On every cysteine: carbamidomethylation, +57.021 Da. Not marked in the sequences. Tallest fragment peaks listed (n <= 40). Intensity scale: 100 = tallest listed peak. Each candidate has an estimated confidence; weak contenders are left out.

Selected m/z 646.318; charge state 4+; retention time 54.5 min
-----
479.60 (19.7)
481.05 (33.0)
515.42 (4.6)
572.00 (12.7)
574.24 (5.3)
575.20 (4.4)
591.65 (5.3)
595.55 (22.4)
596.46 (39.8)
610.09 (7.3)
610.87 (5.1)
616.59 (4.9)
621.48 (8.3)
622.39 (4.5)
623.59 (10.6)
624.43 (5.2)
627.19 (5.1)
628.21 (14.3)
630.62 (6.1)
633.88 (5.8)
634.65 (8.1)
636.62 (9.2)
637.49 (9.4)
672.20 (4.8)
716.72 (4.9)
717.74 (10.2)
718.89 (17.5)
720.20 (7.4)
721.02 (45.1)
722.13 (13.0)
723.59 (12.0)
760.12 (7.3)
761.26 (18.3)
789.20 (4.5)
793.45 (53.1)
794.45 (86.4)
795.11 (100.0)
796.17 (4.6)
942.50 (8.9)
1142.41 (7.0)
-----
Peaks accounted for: 761.26 -> y6, 623.59 -> y10^2, 672.20 -> y11^2, 721.02 -> y12^2, 481.05 -> y12^3, 596.46 -> y15^3, 723.59 -> y18^3, 795.11 -> b7, 1142.41 -> b10, 572.00 -> b10^2, 796.17 -> b7 13C
Putative peptide: TVTIENHPHLPPPPMCSVHPCR[+6.0201]
How sure: 0.99
Alternative assignments: nothing close
Modified residues: a heavy SILAC label on R22
Formula: C105[13C]6H174N34O31S3
Calculated mass: 2581.2448 Da
Matched intensity: 44%
Bond coverage: 6 of 21
Protein: Ubiquitin-like-conjugating enzyme ATG3 (Atg3, Q9CPX6)
Residues: 244-265
Observed mass: 2581.243 Da

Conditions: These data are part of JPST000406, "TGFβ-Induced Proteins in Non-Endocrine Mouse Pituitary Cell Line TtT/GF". Origin (species): Mus musculus. The sample: strain: TtT/GF; material: cultured cells; silac mix: vehicle (light) and TGFβ (heavy); fraction: fraction 16. The peptides result from digestion with trypsin. The spectra were recorded on LTQ Orbitrap. Fragments were measured at unit resolution, so match them within 0.5 m/z.